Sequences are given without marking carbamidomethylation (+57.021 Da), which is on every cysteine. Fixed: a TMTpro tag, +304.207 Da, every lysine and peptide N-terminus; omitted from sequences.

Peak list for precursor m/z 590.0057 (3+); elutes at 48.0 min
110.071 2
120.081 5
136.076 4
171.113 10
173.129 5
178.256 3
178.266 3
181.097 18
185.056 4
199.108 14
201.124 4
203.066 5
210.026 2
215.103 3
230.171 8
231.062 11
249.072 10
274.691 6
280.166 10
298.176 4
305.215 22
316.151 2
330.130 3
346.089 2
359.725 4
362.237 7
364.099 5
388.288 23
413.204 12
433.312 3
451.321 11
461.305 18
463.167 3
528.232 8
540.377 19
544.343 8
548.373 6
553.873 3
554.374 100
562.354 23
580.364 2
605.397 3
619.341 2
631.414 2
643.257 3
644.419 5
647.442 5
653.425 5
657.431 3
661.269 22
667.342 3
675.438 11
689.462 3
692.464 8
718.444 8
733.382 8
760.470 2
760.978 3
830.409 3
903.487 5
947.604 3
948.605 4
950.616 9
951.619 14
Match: GVTIKPTVDDD (very strong, 99%)
Elemental formula: C65[13C]14H132N14[15N]4O26
Theoretical neutral mass: 1766.9911 Da
Explained intensity: 66%
Bonds covered: 8 of 10
Protein match: Eukaryotic translation initiation factor 2 subunit 3, X-linked (Eif2s3x, Q9Z0N1)
Taxon: Mus musculus
Measured neutral mass: 1766.995 Da
Residues the ladder does not order: P6-T7
Matched peaks:
m/z 171.113: PT-CO internal
m/z 173.129: VT-CO internal
m/z 181.097: PT-H2O internal
m/z 199.108: PT internal
m/z 201.124: VT internal
m/z 215.103: VD internal
m/z 231.062: y2-H2O+
m/z 249.072: y2+
m/z 280.166: PTV-H2O internal
m/z 298.176: PTV internal
m/z 305.215: cleaved tag
m/z 316.151: TVD internal
m/z 330.130: VDD internal
m/z 346.089: y3-H2O+
m/z 362.237: b1+
m/z 364.099: y3+
m/z 413.204: PTVD internal
m/z 433.312: a2+
m/z 461.305: b2+
m/z 463.167: y4+
m/z 528.232: PTVDD internal
m/z 544.343: b3-H2O+
m/z 554.374: b5++
m/z 562.354: b3+
m/z 631.414: KPT internal
m/z 643.257: y6-H2O+
m/z 644.419: b7-H2O++
m/z 647.442: a4+
m/z 653.425: b7++
m/z 657.431: b4-H2O+
m/z 661.269: y6+
m/z 675.438: b4+
m/z 760.470: b9++
m/z 760.978: b9++ iso1

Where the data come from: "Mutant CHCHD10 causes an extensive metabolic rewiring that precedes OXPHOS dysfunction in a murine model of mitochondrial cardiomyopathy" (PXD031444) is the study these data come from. Source species: Mus musculus. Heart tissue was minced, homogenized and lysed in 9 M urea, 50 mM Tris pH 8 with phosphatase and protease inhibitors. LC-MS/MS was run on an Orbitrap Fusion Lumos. Recorded for this sample: material: heart. Cleaved with trypsin. Acquisition details: instrument Orbitrap Fusion Lumos, fragmentation HCD.